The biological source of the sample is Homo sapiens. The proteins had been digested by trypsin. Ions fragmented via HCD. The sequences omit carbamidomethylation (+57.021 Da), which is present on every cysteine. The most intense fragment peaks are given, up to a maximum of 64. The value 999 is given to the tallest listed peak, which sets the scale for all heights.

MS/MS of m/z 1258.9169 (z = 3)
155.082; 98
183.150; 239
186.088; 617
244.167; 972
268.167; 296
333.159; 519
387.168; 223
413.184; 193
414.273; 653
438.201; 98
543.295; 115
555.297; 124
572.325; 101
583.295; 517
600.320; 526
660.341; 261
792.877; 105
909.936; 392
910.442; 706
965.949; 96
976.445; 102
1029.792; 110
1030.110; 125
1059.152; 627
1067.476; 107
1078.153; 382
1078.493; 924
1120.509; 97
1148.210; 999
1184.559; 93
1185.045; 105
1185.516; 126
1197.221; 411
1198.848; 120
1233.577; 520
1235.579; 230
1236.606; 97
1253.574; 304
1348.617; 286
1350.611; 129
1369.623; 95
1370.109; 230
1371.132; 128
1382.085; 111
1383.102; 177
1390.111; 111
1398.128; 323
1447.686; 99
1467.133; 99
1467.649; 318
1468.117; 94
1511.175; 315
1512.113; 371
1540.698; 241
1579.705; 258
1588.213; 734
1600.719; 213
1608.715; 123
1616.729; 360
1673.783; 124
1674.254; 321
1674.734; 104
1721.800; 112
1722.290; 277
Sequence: ANFPLGPGPEGPMAAMSAMEPHHVN[+0.9840]GSLGSGDMDGLPK (0.90)
Molecular formula: C161H248N44O53S4; Calculated mass: 3773.6946 Da; Matched intensity: 55%; Bond coverage: 17 of 37; From protein: Single-stranded DNA-binding protein 4 (SSBP4, Q9BWG4); Protein positions: 303-340; Taxon: Homo sapiens; Observed mass: 3773.729 Da
Fragment assignments: 244.167 (y2) | 1588.213 (y32^2) | 910.442 (y18^2+i) | 414.273 (y4) | 186.088 (b2) | 600.320 (b6) | 1233.577 (y13) | 333.159 (b3) | 583.295 (b6-NH3) | 1197.221 (y36^3) | 909.936 (y18^2) | 1616.729 (y33^2) | 1398.128 (y28^2) | 1511.175 (y30^2) | 268.167 (internal PLG) | 1348.617 (y14) | 660.341 (y6) | 1579.705 (y32-NH3^2) | 413.184 (b4-NH3) | 1608.715 (b17-NH3) | 543.295 (b5) | 1721.800 (y17) | 792.877 (y16^2) | 976.445 (y10) | 572.325 (a6) | 1447.686 (y15) | 155.082 (internal GP) | 438.201 (internal PGPEG) | 965.949 (y19-NH3^2) | 1369.623 (y27^2)